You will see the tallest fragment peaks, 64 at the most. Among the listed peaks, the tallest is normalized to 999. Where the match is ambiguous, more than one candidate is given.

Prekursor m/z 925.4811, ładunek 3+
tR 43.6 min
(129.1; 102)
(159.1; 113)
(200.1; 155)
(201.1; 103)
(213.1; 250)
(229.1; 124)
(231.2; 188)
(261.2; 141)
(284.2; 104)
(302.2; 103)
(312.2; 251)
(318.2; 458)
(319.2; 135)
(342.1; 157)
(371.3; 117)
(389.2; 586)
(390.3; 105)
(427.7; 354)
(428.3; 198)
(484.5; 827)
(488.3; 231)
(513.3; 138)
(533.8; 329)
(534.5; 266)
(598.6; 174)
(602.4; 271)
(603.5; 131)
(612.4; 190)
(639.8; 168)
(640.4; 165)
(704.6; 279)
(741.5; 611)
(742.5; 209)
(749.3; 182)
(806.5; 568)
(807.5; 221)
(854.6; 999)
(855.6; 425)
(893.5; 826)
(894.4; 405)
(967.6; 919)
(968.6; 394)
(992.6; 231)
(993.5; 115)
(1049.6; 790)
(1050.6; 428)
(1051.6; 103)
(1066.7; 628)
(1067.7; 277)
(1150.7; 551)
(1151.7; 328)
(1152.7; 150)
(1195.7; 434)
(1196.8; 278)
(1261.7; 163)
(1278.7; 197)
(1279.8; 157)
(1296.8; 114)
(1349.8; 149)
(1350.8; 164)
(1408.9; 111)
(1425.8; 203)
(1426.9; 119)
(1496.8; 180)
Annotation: y3 +GGK 261.2; y4 +G 318.2; y5 +A 389.2; y6 +V 488.3; y7 +N 602.4; y9 +GF 806.5; y10 +S 893.5; y11 +V 992.6; y12 +G 1049.6; y13 +T 1150.7; y14 +Q 1278.7; y14(2+) 639.8; y15 +A 1349.8; b1 +[Carbamyl]-R 200.1; b4 +AEL 513.3; b5 +V 612.4; b6 +E 741.5; b7 +I 854.6; b7(2+) 427.7; b8 +I 967.6; b8(2+) 484.5; b9 +V 1066.7; b9(2+) 533.8; b10 +E 1195.7; b10(2+) 598.6; b11 +T 1296.8; b12 +E 1425.8; b13 +A 1496.8; y1-H2O 129.1; y14-NH3 1261.7; y5-H2O or b6(2+) 371.3; y8 or b13(2+) 749.3; y5 isotope 390.3; y7 isotope 603.5; b6 isotope 742.5; y9 isotope 807.5; b7 isotope 855.6; y10 isotope 894.4; b8 isotope 968.6; y11 isotope 993.5; y12 isotope 1050.6; b9 isotope 1067.7; y13 isotope 1151.7; b10 isotope 1196.8; b12 isotope 1426.9
Peptide matches:
  [Carbamyl]-RAELVEIIVETEAQTGVSGFNVAGGGK	likely

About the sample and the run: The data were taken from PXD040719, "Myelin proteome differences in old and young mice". Sample species: Mus musculus. Experimental condition: strain: C57BL/6J; material: sciatic nerve myelin fraction (pooled nerves); extract: myelin isolated by sucrose gradient ultracentrifugation. enzyme=trypsin. Mass spectrometer: Orbitrap Fusion Lumos. Fragmentation method: HCD. Fragments were measured at unit resolution, so match them within 0.5 m/z.